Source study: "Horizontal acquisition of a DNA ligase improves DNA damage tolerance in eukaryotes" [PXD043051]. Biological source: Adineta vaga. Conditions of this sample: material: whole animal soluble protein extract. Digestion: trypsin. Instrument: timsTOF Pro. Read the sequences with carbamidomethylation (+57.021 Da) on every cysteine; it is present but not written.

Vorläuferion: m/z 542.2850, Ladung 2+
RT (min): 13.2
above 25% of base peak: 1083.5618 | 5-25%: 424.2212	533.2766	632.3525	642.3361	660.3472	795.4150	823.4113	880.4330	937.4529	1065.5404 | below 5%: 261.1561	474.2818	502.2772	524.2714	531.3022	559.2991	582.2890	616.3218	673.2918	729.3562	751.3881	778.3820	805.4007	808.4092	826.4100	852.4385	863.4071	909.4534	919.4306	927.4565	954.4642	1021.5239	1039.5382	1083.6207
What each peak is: 261.16 [y3] | 424.22 [y4] | 582.29 [y6] | 729.36 [y7] | 826.41 [y8] | 927.46 [y9] | 502.28 [b4] | 559.30 [b5] | 660.35 [b6] | 823.41 [b7] | 880.43 [b8] | 937.45 [b9] | 909.45 [y9-H2O] | 642.34 [b6-H2O] | 805.40 [b7-H2O] | 863.41 [b8-NH3] | 474.28 [a4] | 531.30 [a5] | 632.35 [a6] | 795.42 [a7] | 852.44 [a8] | 533.28 [precursor-H2O^2] | 1083.56 [precursor]
Call: RTPFGTYGGK (high)
Chemical formula: C49H74N14O14
Matched intensity: 85%
Backbone bonds with an ion: 9 of 9
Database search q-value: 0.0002